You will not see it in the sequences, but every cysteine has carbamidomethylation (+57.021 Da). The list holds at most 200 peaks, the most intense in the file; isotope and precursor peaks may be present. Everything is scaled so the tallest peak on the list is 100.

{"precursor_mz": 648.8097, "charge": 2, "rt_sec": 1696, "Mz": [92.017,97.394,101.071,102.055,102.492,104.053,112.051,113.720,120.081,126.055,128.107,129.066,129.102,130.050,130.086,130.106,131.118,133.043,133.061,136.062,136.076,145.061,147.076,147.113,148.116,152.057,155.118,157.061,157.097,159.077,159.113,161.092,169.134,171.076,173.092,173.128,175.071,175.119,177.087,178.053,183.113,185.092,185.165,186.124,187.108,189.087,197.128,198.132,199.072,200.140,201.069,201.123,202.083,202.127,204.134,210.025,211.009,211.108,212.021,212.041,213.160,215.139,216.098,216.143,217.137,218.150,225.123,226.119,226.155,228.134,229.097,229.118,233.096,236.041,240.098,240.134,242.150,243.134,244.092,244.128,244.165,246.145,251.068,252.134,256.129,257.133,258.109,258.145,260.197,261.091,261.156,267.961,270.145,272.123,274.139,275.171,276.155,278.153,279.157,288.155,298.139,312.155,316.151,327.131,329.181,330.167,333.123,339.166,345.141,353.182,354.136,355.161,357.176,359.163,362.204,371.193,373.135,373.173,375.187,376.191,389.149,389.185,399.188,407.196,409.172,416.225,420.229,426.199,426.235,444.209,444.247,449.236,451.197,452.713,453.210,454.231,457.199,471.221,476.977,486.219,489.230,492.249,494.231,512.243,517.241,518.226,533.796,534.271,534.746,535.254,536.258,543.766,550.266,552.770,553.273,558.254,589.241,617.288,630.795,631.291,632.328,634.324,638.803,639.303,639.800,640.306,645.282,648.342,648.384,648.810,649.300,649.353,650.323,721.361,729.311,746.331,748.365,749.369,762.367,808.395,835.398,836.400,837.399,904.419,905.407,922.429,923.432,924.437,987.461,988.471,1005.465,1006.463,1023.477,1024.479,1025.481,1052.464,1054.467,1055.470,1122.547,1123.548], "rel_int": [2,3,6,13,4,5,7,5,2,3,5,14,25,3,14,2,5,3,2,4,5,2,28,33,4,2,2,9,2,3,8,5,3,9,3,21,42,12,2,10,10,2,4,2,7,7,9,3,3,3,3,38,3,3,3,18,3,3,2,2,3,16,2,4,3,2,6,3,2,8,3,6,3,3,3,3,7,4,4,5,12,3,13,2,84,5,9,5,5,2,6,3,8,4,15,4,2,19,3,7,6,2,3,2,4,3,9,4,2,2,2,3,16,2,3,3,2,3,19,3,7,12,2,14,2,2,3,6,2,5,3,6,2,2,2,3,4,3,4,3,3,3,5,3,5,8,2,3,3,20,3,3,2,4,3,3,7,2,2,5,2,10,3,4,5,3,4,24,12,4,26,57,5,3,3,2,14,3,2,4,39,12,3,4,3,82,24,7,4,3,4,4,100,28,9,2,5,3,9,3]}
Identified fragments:
147.113  y1
278.153  y2
407.196  y3
535.254  y4
634.324  y5
748.365  y6
835.398  y7
922.429  y8
1023.477  y9
512.243  y9++
1122.547  y10
175.071  b2
274.139  b3
375.187  b4
762.367  b8
129.102  y1-H2O
130.086  y1-NH3
389.185  y3-H2O
517.241  y4-H2O
518.226  y4-NH3
904.419  y8-H2O
905.407  y8-NH3
452.713  y8-H2O++
1005.465  y9-H2O
552.770  y10-H2O++
157.061  b2-H2O
256.129  b3-H2O
357.176  b4-H2O
444.209  b5-H2O
645.282  b7-H2O
147.076  a2
246.145  a3
639.800  p-H2O++
648.810  p++
159.113  int(SV-CO)
161.092  int(TS-CO)
171.076  int(TS-H2O)
173.128  int(VT-CO)
183.113  int(VT-H2O)
187.108  int(SV)
189.087  int(TS)
200.140  int(VQ-CO)
201.123  int(VT)
202.083  int(SN)
228.134  int(VQ)
233.096  int(EM-CO)
240.098  int(QE-H2O)
258.109  int(QE)
261.091  int(EM)
270.145  int(SVT-H2O)
288.155  int(SVT)
389.149  int(QEM)
471.221  int(NVQE)
101.071  Imm-Q
102.055  Imm-E
104.053  Imm-M
130.106  y1-H2O M+1
148.116  y1 M+1
202.127  int(VT) M+1
257.133  b3-H2O M+1
279.157  y2 M+1
376.191  b4 M+1
536.258  y4 M+1
553.273  y10-H2O++ M+1
640.306  p-H2O++ M+1
749.369  y6 M+1
836.400  y7 M+1
837.399  y7 M+2
923.432  y8 M+1
924.437  y8 M+2
1006.463  y9-H2O M+1
1024.479  y9 M+1
1025.481  y9 M+2
1123.548  y10 M+1
Interpretation: SSVTSSNVQEMK
Est. probability: 99%
Not ruled out: none
PTMs: none | Molecular formula: C51H89N15O22S | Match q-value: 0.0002 | Protein's organism: Porites lobata

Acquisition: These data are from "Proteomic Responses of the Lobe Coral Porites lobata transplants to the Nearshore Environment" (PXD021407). Sample species: Porites lobata. Reciprocal transplant experiment with lobe coral colonies from a polluted nearshore site and a less polluted offshore site, testing whether the populations are locally adapted. Fragments of three colonies per population were back- or cross-transplanted for 30 days (4 origin-by-site treatments) and the coral host proteome was compared. Experimental condition: material: coral fragment; extract: host S9 post-mitochondrial protein fraction, tryptic digest. Protease for the digest: trypsin. Instrument: Q Exactive (fragmentation by HCD).